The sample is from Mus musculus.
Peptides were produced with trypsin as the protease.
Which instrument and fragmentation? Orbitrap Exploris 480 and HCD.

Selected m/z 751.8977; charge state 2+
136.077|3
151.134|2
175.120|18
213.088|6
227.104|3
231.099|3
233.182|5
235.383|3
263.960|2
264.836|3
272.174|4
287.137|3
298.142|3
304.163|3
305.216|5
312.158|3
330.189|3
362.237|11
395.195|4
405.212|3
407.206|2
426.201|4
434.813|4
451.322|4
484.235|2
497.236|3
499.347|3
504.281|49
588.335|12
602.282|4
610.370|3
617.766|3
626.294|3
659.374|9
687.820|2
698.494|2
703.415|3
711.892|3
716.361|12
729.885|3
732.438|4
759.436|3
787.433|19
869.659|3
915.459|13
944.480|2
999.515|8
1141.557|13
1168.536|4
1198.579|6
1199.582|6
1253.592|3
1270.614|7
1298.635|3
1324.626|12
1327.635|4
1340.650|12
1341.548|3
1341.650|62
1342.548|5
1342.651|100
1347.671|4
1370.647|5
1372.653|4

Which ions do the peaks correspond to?
504.281 -> y4 | 787.433 -> b5 | 175.120 -> y1 | 1141.557 -> y10 | 915.459 -> y8 | 716.361 -> y6 | 588.335 -> b3 | 362.237 -> b1 | 659.374 -> b4 | 999.515 -> b7 | 305.216 -> intact tag | 602.282 -> y5-17 | 426.201 -> int(PEAQ) | 405.212 -> y3 | 304.163 -> y2 | 312.158 -> int(PDV) | 759.436 -> a5 | 298.142 -> int(PEA) | 287.137 -> y2-17

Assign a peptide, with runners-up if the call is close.
* (tmtpro)-GPEAQPDVTER (very high)

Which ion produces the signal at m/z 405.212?
Ion: y3. m/z: 405.212. Corresponds to the last 3 residues (TER), charge 1+.

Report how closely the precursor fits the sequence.
+7.4 ppm, based on a calculated m/z of 751.8921.